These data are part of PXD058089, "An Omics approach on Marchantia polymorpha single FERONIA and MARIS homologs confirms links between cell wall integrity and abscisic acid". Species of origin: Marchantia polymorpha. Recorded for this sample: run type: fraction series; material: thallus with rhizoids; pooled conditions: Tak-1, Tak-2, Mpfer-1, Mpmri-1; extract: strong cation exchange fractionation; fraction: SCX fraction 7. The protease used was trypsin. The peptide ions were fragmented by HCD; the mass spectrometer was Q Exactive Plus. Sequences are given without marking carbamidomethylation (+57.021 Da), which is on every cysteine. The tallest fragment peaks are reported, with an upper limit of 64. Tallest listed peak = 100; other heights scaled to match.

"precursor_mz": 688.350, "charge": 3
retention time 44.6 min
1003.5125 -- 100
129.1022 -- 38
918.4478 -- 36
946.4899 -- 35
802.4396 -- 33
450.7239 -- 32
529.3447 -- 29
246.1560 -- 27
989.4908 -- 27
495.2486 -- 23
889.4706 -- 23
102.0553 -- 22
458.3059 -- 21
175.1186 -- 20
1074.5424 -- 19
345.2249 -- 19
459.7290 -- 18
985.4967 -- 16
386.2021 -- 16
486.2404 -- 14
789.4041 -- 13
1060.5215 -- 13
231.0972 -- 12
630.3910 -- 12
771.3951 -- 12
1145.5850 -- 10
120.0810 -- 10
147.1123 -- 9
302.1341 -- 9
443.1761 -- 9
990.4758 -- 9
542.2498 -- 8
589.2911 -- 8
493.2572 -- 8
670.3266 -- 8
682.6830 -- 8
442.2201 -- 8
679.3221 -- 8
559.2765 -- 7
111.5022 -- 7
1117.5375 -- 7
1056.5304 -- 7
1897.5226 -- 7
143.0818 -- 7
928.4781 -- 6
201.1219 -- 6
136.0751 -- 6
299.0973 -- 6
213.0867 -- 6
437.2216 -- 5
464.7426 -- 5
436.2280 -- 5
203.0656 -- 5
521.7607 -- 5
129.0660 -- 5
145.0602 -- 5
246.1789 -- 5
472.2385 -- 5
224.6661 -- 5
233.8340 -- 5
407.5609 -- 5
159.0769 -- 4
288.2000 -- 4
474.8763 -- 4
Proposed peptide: KSAGSGTVTEAAGGSN(deam)GTALVAR (prob. 0.95)
Modified residues: deamidation on N16
Calculated monoisotopic mass: 2062.0291 Da
Intensity explained: 80%
Cleavages seen: 14 of 22
From protein: NAD(P)-binding domain-containing protein (AXG93_960s1210, A0A176VIE5)
Residues: 146-168
Precursor neutral mass: 2062.028 Da
Residues whose order the peaks leave open: K1-T7, V8-T9, N16-G17
Peak assignments: 102.0553 = immonium E, 129.0660 = int(AG), 143.0818 = int(AA), 145.0602 = int(GS), 159.0769 = int(SA), 175.1186 = y1, 201.1219 = int(TV), 203.0656 = int(SN(deam)), 213.0867 = int(TE-H2O), 231.0972 = int(TE), 246.1560 = y2, 302.1341 = int(TEA), 345.2249 = y3, 386.2021 = b9-H2O++, 436.2280 = y9-H2O++, 450.7239 = b10-H2O++, 458.3059 = y4, 459.7290 = b10++, 464.7426 = y10-H2O++, 486.2404 = b11-H2O++, 493.2572 = y11-H2O++, 495.2486 = b11++, 521.7607 = b12-H2O++, 529.3447 = y5, 559.2765 = b13++, 589.2911 = b7, 630.3910 = y6, 771.3951 = b9-H2O, 789.4041 = b9, 802.4396 = y8, 889.4706 = y9, 918.4478 = b10, 928.4781 = y10-H2O, 946.4899 = y10, 985.4967 = y11-H2O, 989.4908 = b11, 1003.5125 = y11, 1056.5304 = y12-H2O, 1060.5215 = b12, 1074.5424 = y12, 1117.5375 = b13, 1145.5850 = y13